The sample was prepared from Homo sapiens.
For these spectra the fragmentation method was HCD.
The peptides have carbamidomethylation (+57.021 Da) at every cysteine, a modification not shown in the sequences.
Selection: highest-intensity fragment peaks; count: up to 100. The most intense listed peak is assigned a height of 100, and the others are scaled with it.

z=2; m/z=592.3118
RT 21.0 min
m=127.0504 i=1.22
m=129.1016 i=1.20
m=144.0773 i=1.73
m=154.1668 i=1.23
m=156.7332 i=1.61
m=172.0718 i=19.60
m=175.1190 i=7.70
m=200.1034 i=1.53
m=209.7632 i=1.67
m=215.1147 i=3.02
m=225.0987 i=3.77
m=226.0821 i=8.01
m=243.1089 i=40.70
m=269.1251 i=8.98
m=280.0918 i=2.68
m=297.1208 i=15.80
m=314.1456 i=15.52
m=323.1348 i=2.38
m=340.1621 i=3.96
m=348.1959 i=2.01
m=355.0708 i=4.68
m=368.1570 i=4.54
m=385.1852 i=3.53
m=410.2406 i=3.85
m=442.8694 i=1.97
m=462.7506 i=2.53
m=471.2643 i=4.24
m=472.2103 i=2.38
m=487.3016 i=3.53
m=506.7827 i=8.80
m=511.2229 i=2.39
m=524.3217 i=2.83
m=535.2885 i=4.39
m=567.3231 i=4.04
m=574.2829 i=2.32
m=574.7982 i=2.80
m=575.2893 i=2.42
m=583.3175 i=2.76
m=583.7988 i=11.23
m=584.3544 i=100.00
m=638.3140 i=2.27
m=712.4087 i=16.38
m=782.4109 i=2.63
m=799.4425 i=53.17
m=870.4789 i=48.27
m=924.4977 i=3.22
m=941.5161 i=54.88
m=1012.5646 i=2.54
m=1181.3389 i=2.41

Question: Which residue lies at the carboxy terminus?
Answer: Arginine, written R.

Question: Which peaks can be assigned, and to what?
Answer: 175.1190 is y1 +R, 487.3016 is y4 +PSK, 584.3544 is y5 +P, 712.4087 is y6 +Q, 799.4425 is y7 +S, 870.4789 is y8 +A, 941.5161 is y9 +A, 471.2643 is y9^2, 1012.5646 is y10 +A, 506.7827 is y10^2, 535.2885 is y11^2 +G, 172.0718 is b2 +NG, 243.1089 is b3 +A, 314.1456 is b4 +A, 385.1852 is b5 +A, 472.2103 is b6 +S, 567.3231 is y5-17, 348.1959 is y6-17^2, 782.4109 is y7-17, 924.4977 is y9-17, 462.7506 is y9-17^2, 225.0987 is b3-18, 226.0821 is b3-17, 297.1208 is b4-17, 368.1570 is b5-17, 144.0773 is a2, 215.1147 is a3, 583.3175 is precursor-18^2, 583.7988 is precursor-17^2, 200.1034 is int. GAA, 410.2406 is int. PPSK

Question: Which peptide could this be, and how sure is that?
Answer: NGAAASQPPSKR
Confidence: confident